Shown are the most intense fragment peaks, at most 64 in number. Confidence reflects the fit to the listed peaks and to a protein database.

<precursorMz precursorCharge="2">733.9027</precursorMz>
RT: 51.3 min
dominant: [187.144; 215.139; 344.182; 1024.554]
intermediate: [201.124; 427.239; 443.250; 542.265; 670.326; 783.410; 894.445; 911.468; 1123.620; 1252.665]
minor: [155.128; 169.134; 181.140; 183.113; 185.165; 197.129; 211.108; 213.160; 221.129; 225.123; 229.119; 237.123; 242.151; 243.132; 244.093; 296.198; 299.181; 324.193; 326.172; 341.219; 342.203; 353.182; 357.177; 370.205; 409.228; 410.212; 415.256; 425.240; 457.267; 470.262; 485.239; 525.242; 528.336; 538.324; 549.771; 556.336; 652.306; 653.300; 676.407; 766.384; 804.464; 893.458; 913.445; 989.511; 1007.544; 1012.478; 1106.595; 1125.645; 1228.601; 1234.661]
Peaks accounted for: 155.128 -> y1; 299.181 -> y3; 427.239 -> y4; 542.265 -> y5; 670.326 -> y6; 783.410 -> y7; 911.468 -> y8; 1024.554 -> y9; 1123.620 -> y10; 1252.665 -> y11; 215.139 -> b2; 344.182 -> b3; 443.250 -> b4; 556.336 -> b5; 409.228 -> y4-H2O; 410.212 -> y4-NH3; 525.242 -> y5-NH3; 653.300 -> y6-NH3; 766.384 -> y7-NH3; 893.458 -> y8-H2O; 894.445 -> y8-NH3; 1106.595 -> y10-NH3; 1234.661 -> y11-H2O; 197.129 -> b2-H2O; 326.172 -> b3-H2O; 425.240 -> b4-H2O; 538.324 -> b5-H2O; 187.144 -> a2; 415.256 -> a4; 528.336 -> a5; 185.165 -> internal VL-CO; 201.124 -> internal EV-CO; 211.108 -> internal EV-H2O; 213.160 -> internal VL; 225.123 -> internal IE-H2O; 229.119 -> internal EV; 242.151 -> internal LQ; 243.132 -> internal IE; 244.093 -> internal QD; 324.193 -> internal IEV-H2O; 341.219 -> internal VLQ; 342.203 -> internal IEV; 357.177 -> internal LQD; 470.262 -> internal EVLQ; 485.239 -> internal QLQD
ID: TIEVLQLQDQGSK[Label:13C(6)15N(2)]
P(correct): 99%
Other possibilities: none close
Mods: a heavy SILAC label on K13
Calculated mass: 1465.7868 Da
Organism: Homo sapiens

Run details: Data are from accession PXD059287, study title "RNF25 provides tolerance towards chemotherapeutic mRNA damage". Species: Homo sapiens. The sample: strain: HAP1; material: cells; dose: 5 µM; time: 4 hours; extract: diGly (ubiquitin remnant) peptide enrichment. Proteolysis: trypsin. Mass spectrometer Q Exactive Plus, fragmentation HCD.